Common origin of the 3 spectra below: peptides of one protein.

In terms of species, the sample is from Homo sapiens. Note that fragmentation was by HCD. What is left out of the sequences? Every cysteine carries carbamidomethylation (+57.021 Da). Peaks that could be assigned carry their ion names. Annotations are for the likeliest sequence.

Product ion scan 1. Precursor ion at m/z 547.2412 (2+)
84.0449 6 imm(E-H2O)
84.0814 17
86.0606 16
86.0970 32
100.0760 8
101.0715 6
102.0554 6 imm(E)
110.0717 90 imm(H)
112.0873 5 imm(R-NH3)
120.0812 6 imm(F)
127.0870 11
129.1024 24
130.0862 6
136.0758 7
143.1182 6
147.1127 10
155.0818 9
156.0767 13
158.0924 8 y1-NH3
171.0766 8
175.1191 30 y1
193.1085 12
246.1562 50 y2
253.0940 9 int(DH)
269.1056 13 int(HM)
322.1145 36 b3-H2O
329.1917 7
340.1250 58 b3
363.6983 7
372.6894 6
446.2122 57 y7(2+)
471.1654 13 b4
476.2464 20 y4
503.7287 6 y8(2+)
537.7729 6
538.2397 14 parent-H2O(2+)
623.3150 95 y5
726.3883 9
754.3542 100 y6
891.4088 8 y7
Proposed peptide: SDHMFTEAR (99%)

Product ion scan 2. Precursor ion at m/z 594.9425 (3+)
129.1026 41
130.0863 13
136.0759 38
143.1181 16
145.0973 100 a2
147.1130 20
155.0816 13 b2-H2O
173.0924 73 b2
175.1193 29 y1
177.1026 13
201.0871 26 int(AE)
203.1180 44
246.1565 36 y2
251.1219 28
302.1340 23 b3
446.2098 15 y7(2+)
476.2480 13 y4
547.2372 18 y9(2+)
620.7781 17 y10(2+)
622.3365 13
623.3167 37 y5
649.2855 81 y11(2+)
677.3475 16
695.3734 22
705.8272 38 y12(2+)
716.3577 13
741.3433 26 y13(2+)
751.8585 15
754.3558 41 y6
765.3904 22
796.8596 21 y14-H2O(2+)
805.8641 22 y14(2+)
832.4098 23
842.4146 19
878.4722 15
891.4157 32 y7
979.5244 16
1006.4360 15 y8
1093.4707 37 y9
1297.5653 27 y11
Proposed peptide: TAEALGFSDHMFTEAR (99%)

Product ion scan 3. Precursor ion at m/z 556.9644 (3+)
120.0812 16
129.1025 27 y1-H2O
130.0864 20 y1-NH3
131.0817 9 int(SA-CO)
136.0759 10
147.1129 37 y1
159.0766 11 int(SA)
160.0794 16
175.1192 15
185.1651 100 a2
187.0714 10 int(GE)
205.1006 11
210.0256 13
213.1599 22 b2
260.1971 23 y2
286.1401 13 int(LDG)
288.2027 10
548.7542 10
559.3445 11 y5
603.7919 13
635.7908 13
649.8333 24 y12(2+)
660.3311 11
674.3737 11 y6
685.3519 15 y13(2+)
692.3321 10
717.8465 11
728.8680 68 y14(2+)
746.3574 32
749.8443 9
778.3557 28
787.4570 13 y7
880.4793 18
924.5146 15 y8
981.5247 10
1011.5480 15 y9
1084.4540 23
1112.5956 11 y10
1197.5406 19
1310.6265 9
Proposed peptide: VISAGETSHLDGEILK (99%)

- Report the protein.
  Collagen alpha-6(VI) chain (COL6A6, A6NMZ7).